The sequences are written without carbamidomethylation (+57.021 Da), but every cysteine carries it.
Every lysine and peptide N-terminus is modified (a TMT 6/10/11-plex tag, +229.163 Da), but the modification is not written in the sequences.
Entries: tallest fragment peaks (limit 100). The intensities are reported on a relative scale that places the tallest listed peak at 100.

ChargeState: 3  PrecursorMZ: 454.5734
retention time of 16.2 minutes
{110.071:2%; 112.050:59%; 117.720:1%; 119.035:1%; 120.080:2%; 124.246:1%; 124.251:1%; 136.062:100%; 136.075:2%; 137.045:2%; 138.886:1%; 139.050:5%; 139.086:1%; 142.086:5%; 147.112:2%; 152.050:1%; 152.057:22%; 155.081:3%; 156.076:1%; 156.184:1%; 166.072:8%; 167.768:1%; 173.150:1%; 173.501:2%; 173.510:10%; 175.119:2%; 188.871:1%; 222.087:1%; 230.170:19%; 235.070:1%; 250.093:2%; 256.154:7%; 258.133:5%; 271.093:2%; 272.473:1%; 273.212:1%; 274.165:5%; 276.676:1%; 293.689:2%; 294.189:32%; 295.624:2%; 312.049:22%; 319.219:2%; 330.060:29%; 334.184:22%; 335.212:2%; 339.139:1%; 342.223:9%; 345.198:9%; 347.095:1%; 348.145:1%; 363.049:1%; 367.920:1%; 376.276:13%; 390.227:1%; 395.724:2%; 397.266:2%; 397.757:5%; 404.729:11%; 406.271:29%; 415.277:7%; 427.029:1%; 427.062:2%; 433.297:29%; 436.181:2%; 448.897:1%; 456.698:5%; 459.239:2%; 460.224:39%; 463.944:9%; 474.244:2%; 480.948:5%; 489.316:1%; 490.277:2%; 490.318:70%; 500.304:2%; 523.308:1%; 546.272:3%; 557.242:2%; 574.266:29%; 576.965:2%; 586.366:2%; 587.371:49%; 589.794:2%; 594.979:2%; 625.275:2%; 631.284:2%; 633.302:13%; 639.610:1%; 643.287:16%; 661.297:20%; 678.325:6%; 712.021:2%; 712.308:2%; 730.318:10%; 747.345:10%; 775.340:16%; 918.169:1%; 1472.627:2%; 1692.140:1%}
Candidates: {"DDNSNPGGK": "very strong"}
Elemental formula: C50[13C]8H94N14[15N]2O21
Calculated mass: 1360.6989 Da
Explained intensity: 43%
Bonds covered: 8 of 8
Protein match: Secretogranin-3 (SCG3, Q8WXD2)
Protein positions: 389-397
Taxon: Homo sapiens
Measured neutral mass: 1360.698 Da
Order taken from the database: none
Peak labels: y1 (376.276), y2 (433.297), y3 (490.318), y4 (587.371), y4++ (294.189), b1 (345.198), b2 (460.224), b3 (574.266), b4 (661.297), b5 (775.340), b3-NH3 (557.242), b4-H2O (643.287), a3 (546.272), a4 (633.302), a5 (747.345), prec-NH3+++ (448.897), cleaved tag (230.170)

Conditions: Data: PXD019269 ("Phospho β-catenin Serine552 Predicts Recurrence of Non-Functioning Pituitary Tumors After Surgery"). Sample organism: Homo sapiens. SDS lysis of frozen tumour tissue, pooling per subgroup, trypsin digestion, TMT 4-plex labelling, basic pH RP fractionation into 12 fractions, TiO2 phosphopeptide enrichment; nanoLC-MS/MS on Orbitrap Fusion/Velos, HCD, data-dependent. Recorded for this sample: material: pituitary tumour tissue; clinical group: non-functioning pituitary tumour; extract: TiO2 phosphopeptide enrichment; tmt channels: non-invasive/non-recurrent (126), invasive (127, 129), recurrent (130); fraction: bRPLC fraction 9. The digestion used trypsin. Tandem mass spectra were obtained by HCD.